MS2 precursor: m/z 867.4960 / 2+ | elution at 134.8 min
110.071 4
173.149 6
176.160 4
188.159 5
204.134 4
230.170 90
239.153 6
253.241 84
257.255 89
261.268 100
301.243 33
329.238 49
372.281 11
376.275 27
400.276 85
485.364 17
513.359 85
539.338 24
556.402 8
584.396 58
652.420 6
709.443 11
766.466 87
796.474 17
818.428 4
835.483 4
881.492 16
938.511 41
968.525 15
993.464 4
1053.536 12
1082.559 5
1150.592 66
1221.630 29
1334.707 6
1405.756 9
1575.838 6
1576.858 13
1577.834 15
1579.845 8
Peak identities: 376.275 y1 | 539.338 y2 | 652.420 y3 | 709.443 y4 | 766.466 y5 | 881.492 y6 | 938.511 y7 | 1053.536 y8 | 1150.592 y9 | 1221.630 y10 | 1334.707 y11 | 1405.756 y12 | 329.238 b1 | 400.276 b2 | 513.359 b3 | 584.396 b4 | 796.474 b6 | 968.525 b8 | 1082.559 b10 | 835.483 b7-H2O | 301.243 a1 | 372.281 a2 | 485.364 a3 | 556.402 a4 | 230.170 tag ion
Candidate sequences:
- [+229.1629]-VALAPDGN[+0.9840]GGLYK[+229.1629]: 99%
Modifications: a TMT 6/10/11-plex tag on the N-terminus, deamidation on N8 and a TMT 6/10/11-plex tag on K13; Error: +0.5 ppm; Cleavages seen: 12 of 12; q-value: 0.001; Neutral mass: 1732.977 Da

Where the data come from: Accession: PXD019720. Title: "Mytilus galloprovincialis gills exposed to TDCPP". The sample was obtained from Mytilus galloprovincialis. Conditions of this sample: run type: fraction series; material: gills; mixed conditions: control, solvent control (acetone) and TDCPP 10 µg/L at 7 and 28 days; extract: high pH reversed-phase peptide fraction; fraction: fraction 4. Protease for the digest: trypsin. Instrument used: LTQ Orbitrap Elite.